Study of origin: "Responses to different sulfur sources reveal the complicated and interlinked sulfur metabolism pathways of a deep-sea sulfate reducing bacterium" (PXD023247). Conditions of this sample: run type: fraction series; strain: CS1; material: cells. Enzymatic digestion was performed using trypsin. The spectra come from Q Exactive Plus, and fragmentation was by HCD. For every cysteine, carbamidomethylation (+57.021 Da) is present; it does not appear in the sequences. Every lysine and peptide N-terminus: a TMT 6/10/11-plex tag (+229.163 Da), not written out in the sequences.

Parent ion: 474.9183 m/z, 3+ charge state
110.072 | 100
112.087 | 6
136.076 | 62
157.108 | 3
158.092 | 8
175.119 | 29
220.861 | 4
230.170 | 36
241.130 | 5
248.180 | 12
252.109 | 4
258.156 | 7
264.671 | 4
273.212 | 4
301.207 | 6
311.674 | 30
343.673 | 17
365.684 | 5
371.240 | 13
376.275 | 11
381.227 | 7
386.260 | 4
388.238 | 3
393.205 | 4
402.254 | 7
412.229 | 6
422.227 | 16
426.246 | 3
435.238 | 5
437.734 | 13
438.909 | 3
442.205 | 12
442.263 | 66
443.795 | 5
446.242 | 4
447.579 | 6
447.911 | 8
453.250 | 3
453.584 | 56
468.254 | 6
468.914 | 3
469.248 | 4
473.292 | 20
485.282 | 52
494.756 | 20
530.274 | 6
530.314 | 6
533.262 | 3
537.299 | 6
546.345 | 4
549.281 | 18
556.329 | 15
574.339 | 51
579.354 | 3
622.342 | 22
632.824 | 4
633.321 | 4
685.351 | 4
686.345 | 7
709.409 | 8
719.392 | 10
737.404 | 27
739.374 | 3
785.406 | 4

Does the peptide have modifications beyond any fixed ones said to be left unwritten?
Yes. To be listed: oxidation on M9.

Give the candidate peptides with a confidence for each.
ATATYHNIM[Oxidation]R
Probability correct: 0.99

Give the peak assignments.
110.072 (imm(H)); 112.087 (imm(R-NH3)); 136.076 (imm(Y)); 157.108 (y1-H2O); 158.092 (y1-NH3); 175.119 (y1); 230.170 (cleaved tag); 252.109 (internal HN); 258.156 (y2-CH4SO); 273.212 (a1); 301.207 (b1); 311.674 (y5-CH4SO++); 343.673 (y5++); 371.240 (y3-CH4SO); 402.254 (b2); 435.238 (y3); 437.734 (b6++); 453.584 (parent-CH4SO+++); 468.914 (parent-H2O+++); 469.248 (parent-H2O+++ M+1); 473.292 (b3); 485.282 (y4-CH4SO); 494.756 (b7++); 546.345 (a4); 549.281 (y4); 556.329 (b4-H2O); 574.339 (b4); 622.342 (y5-CH4SO); 686.345 (y5); 709.409 (a5); 719.392 (b5-H2O); 737.404 (b5); 785.406 (y6-CH4SO)

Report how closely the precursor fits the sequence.
m/z calculated: 474.9169. Resulting error: +3.0 ppm.

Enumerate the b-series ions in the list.
b1, b2, b3, b4, b5, b6 and b7.